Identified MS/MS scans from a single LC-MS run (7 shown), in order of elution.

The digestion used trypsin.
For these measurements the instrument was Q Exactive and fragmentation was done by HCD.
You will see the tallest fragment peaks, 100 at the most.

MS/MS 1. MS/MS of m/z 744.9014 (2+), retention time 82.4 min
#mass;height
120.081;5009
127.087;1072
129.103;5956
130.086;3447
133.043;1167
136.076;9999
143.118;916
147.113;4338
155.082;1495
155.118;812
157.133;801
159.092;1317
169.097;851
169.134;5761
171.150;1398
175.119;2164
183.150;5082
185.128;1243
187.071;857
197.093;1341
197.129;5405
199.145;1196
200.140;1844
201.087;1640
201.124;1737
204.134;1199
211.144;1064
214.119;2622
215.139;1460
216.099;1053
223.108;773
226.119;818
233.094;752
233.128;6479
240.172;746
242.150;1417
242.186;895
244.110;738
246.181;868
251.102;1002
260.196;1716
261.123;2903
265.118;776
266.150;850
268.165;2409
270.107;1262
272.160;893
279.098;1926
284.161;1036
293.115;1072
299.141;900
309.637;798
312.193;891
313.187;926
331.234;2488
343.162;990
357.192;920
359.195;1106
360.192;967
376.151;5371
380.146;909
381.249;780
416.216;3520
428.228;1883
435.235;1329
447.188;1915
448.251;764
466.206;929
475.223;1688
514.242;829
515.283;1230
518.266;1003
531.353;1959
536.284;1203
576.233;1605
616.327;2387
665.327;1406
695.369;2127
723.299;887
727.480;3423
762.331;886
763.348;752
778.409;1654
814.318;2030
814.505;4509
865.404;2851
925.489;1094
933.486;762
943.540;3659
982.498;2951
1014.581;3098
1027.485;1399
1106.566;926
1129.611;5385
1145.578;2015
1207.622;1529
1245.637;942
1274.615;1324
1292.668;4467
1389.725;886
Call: VPYDAESPVSIALK (confidence 0.99)
Fragment annotation: 136.076 -> imm(Y), 129.103 -> y1-H2O, 169.134 -> a2, 197.129 -> b2, 1129.611 -> y11, 376.151 -> internal PYD, 814.505 -> y8, 1292.668 -> y12, 147.113 -> y1, 943.540 -> y9, 130.086 -> y1-NH3, 727.480 -> y7, 1014.581 -> y10, 331.234 -> y3, 695.369 -> y13²⁺, 531.353 -> y5, 447.188 -> internal PYDA, 260.196 -> y2, 475.223 -> b4, 576.233 -> internal PYDAE, 1027.485 -> b10-H2O, 284.161 -> internal SPV, 360.192 -> b3, 242.186 -> y2-H2O, 272.160 -> internal SIA, 762.331 -> b7, 1389.725 -> y13, 266.150 -> internal SPV-H2O

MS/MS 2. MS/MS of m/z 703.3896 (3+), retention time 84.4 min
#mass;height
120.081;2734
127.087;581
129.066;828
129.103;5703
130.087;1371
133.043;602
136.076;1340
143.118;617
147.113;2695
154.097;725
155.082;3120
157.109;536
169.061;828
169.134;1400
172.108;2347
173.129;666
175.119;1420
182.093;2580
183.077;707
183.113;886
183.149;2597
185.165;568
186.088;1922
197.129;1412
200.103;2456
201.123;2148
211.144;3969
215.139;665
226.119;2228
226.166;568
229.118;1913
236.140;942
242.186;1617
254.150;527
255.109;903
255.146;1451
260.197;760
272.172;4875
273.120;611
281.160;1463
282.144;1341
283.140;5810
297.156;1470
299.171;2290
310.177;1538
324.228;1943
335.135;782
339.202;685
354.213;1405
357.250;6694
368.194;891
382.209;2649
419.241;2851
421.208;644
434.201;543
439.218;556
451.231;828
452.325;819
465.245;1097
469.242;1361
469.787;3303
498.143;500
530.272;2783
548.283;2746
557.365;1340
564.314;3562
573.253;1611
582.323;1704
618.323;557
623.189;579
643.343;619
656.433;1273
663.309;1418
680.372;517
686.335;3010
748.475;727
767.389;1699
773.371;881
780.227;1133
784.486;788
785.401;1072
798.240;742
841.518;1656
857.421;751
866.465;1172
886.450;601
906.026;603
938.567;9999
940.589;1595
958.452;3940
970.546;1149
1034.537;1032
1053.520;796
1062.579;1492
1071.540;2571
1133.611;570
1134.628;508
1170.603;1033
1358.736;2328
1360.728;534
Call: GQSIKEGEELVPGQVSIPLK (confidence 0.99)
Fragment annotation: 938.567 -> y9, 357.250 -> y3, 283.140 -> internal PGQ, 129.103 -> y1-H2O, 958.452 -> b9, 469.787 -> y9²⁺, 147.113 -> y1, 382.209 -> internal VPGQ, 1071.540 -> b10, 324.228 -> internal IPL, 186.088 -> b2, 582.323 -> internal PGQVSI, 841.518 -> y8, 242.186 -> y2-H2O, 130.087 -> y1-NH3, 469.242 -> internal PGQVS, 557.365 -> y5, 656.433 -> y6, 1170.603 -> b11, 255.109 -> b3-H2O, 368.194 -> b4-H2O, 169.061 -> b2-NH3, 452.325 -> y4-H2O, 1053.520 -> b10-H2O, 784.486 -> y7, 260.197 -> y2, 643.343 -> b6, 273.120 -> b3, 254.150 -> internal VPG

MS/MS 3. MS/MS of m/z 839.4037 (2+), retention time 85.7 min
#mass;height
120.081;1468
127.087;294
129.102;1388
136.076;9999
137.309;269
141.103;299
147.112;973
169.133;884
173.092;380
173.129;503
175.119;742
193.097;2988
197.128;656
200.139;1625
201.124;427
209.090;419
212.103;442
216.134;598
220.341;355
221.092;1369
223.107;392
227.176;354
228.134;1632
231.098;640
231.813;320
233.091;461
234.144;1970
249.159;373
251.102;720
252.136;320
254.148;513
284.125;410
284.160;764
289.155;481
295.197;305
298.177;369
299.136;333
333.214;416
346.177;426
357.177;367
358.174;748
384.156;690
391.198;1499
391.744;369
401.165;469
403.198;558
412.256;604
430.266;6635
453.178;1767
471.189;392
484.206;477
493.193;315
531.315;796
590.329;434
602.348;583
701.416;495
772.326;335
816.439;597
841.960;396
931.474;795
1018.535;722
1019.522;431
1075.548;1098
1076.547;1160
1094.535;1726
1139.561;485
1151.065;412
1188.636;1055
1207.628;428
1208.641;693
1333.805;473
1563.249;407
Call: GYYSIYDDVATPVSK (confidence 0.99)
Fragment annotation: 136.076 -> imm(Y), 430.266 -> y4, 193.097 -> a2, 234.144 -> y2, 453.178 -> b4-H2O, 1094.535 -> y10, 129.102 -> y1-H2O, 221.092 -> b2, 147.112 -> y1, 169.133 -> internal PV-CO, 531.315 -> y5, 931.474 -> y9, 284.160 -> internal PVS, 251.102 -> internal YS, 384.156 -> b3, 197.128 -> internal PV, 412.256 -> y4-H2O, 216.134 -> y2-H2O, 816.439 -> y8, 602.348 -> y6, 173.129 -> internal SI-CO, 701.416 -> y7, 401.165 -> internal DDVA, 233.091 -> internal YS-H2O, 1207.628 -> y11, 201.124 -> internal SI, 333.214 -> y3, 223.107 -> internal YS-CO, 471.189 -> b4, 173.092 -> internal AT, 298.177 -> internal TPV, 493.193 -> internal YDDV

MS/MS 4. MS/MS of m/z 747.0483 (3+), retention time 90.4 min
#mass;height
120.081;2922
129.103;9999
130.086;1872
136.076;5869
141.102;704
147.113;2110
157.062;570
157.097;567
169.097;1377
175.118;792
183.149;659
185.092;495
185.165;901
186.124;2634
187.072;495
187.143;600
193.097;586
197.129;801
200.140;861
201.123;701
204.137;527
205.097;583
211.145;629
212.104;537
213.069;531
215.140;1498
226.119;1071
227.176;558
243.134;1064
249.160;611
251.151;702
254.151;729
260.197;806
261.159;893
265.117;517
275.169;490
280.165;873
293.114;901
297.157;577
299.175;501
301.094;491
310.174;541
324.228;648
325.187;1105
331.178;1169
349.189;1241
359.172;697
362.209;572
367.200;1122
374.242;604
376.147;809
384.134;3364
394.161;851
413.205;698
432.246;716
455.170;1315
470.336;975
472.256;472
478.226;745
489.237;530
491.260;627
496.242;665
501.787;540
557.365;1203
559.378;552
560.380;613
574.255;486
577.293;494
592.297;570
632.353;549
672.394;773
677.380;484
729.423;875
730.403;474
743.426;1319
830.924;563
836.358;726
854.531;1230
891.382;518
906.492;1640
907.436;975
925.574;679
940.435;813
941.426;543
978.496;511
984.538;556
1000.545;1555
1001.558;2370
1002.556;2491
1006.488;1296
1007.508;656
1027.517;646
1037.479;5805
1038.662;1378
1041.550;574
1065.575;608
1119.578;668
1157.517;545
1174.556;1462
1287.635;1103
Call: GKYETIFILHPSLDEEGYK (confidence 0.99)
Fragment annotation: 129.103 -> y1-H2O, 136.076 -> imm(Y), 1037.479 -> y9, 120.081 -> imm(F), 186.124 -> b2, 147.113 -> y1, 130.086 -> y1-NH3, 1174.556 -> y10, 169.097 -> b2-NH3, 349.189 -> b3, 331.178 -> b3-H2O, 367.200 -> y3, 1287.635 -> y11, 394.161 -> internal YET, 940.435 -> y8, 478.226 -> b4, 836.358 -> y7-NH3, 413.205 -> internal PSLD, 496.242 -> y4, 1027.517 -> y17²⁺, 362.209 -> internal TIF, 830.924 -> y14²⁺, 1157.517 -> y10-NH3, 310.174 -> y2

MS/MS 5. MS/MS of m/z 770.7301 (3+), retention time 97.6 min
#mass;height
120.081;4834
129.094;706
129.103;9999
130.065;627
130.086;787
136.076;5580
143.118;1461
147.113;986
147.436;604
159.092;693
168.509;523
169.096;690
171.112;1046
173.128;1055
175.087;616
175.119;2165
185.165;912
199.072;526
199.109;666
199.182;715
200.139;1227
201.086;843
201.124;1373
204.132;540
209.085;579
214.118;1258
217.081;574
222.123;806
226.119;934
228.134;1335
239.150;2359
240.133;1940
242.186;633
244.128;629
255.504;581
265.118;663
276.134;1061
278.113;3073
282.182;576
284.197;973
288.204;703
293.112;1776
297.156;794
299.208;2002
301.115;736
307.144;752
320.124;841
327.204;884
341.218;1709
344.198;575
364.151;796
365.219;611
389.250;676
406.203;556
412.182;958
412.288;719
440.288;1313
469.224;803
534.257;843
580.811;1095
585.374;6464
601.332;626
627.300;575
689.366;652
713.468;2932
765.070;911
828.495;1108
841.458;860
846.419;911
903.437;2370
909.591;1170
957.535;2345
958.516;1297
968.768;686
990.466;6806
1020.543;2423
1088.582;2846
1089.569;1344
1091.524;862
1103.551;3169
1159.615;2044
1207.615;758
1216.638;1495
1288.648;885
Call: QKGDFIGIYEAMEDKPVTIR (confidence 0.99)
Fragment annotation: 585.374 -> y5, 136.076 -> imm(Y), 120.081 -> b2-H2O²⁺, 713.468 -> y6, 1088.582 -> y9, 903.437 -> b16-NH3²⁺, 239.150 -> b2-H2O, 957.535 -> y8, 175.119 -> y1, 1159.615 -> y10, 240.133 -> b2-NH3, 828.495 -> y7, 284.197 -> internal IGI, 412.182 -> b4-NH3, 1288.648 -> y11, 841.458 -> b8-H2O, 320.124 -> internal GDF, 364.151 -> internal YEA, 297.156 -> b3-NH3, 288.204 -> y2, 389.250 -> y3, 689.366 -> b6

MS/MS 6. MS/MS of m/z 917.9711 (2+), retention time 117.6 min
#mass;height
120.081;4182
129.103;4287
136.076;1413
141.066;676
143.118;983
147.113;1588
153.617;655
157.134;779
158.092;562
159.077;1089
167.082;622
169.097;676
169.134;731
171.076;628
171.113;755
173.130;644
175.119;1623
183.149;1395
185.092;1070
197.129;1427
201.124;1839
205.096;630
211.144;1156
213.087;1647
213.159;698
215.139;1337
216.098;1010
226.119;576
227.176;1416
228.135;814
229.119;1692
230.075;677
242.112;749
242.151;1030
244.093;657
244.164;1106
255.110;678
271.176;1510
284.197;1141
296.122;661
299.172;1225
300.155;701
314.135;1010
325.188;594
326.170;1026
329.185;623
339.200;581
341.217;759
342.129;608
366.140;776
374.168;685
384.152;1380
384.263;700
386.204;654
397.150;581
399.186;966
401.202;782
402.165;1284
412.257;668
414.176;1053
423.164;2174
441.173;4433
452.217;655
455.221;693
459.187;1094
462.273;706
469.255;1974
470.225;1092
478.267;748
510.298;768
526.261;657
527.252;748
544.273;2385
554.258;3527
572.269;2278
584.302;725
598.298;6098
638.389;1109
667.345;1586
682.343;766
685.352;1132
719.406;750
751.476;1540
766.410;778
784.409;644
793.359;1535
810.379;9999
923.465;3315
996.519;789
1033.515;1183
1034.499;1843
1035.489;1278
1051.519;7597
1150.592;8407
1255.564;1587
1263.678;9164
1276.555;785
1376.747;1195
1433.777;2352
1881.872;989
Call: TGDGAGILVQIPDEFFR (confidence 0.99)
Fragment annotation: 810.379 -> y6, 1263.678 -> y10, 1150.592 -> y9, 1051.519 -> y8, 598.298 -> y4, 441.173 -> b6-H2O, 120.081 -> imm(F), 554.258 -> b7-H2O, 923.465 -> y7, 544.273 -> a7, 1433.777 -> y12, 572.269 -> b7, 469.255 -> y3, 1034.499 -> y8-NH3, 213.087 -> internal PD, 175.119 -> y1, 667.345 -> b8-H2O, 793.359 -> y6-NH3, 227.176 -> internal IL, 183.149 -> internal IP-CO, 384.152 -> b5-H2O, 402.165 -> b5, 299.172 -> internal GAGI, 1376.747 -> y11, 1033.515 -> y8-H2O, 211.144 -> internal IP, 284.197 -> internal GIL, 685.352 -> b8, 459.187 -> b6, 159.077 -> b2, 185.092 -> internal PD-CO, 242.151 -> internal QI, 326.170 -> internal IPD, 143.118 -> internal GI-CO, 228.135 -> internal VQ, 766.410 -> b9-H2O, 341.217 -> internal LVQ, 171.113 -> internal GI, 213.159 -> internal LV, 374.168 -> a5, 230.075 -> internal GDG, 141.066 -> b2-H2O, 244.093 -> internal DGA, 526.261 -> y8²⁺, 784.409 -> b9, 342.129 -> internal PDE, 339.200 -> internal QIP, 158.092 -> y1-NH3

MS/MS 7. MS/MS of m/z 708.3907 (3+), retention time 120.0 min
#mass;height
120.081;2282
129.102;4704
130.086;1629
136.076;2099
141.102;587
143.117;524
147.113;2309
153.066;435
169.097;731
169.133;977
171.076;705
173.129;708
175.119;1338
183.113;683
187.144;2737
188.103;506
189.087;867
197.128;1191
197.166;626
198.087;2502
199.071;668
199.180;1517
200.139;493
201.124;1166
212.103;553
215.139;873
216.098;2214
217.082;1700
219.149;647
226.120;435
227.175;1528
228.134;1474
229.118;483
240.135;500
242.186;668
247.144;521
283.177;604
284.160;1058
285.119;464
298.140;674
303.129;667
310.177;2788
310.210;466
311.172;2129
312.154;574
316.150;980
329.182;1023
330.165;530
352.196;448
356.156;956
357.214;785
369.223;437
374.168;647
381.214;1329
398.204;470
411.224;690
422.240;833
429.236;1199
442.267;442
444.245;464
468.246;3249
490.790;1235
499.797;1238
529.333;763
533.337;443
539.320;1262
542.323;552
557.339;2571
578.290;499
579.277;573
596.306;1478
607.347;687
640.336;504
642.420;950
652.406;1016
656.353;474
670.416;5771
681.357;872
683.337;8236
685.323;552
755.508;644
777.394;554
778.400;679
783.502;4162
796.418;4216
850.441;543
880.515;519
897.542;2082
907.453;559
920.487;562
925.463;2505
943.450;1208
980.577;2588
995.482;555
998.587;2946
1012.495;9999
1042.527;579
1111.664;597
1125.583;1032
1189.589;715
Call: KLDSIILNTLSEISQSAYK (confidence 0.99)
Fragment annotation: 1012.495 -> y9, 683.337 -> y6, 670.416 -> b6, 129.102 -> y1-H2O, 796.418 -> y7, 783.502 -> b7, 468.246 -> y4, 998.587 -> b9, 310.177 -> y2, 187.144 -> internal TL-CO, 980.577 -> b9-H2O, 925.463 -> y8, 198.087 -> internal NT-H2O, 147.113 -> y1, 216.098 -> internal NT, 311.172 -> internal LNT-H2O, 136.076 -> imm(Y), 897.542 -> b8, 217.082 -> internal SE, 130.086 -> y1-NH3, 227.175 -> internal II, 199.180 -> internal II-CO, 596.306 -> y5, 228.134 -> internal LN, 381.214 -> y3, 539.320 -> b5-H2O, 499.797 -> b9²⁺, 490.790 -> b9-H2O²⁺, 429.236 -> internal LDSI, 197.128 -> internal TL-H2O, 201.124 -> internal SI, 1125.583 -> y10, 329.182 -> internal LNT, 652.406 -> b6-H2O, 316.150 -> internal LDS, 642.420 -> a6, 215.139 -> internal TL, 189.087 -> internal SE-CO, 357.214 -> b3, 173.129 -> internal SI-CO, 183.113 -> internal SI-H2O, 298.140 -> internal LDS-H2O, 199.071 -> internal SE-H2O, 242.186 -> b2, 303.129 -> internal SQS, 374.168 -> internal SQSA, 755.508 -> a7, 1111.664 -> b10, 312.154 -> internal LSE-H2O, 579.277 -> y5-NH3, 907.453 -> y8-H2O, 330.165 -> internal LSE, 880.515 -> b8-NH3, 188.103 -> internal NT-CO, 578.290 -> y5-H2O, 200.139 -> internal LN-CO, 229.118 -> internal LD, 285.119 -> internal SQS-H2O, 444.245 -> b4, 442.267 -> internal ILNT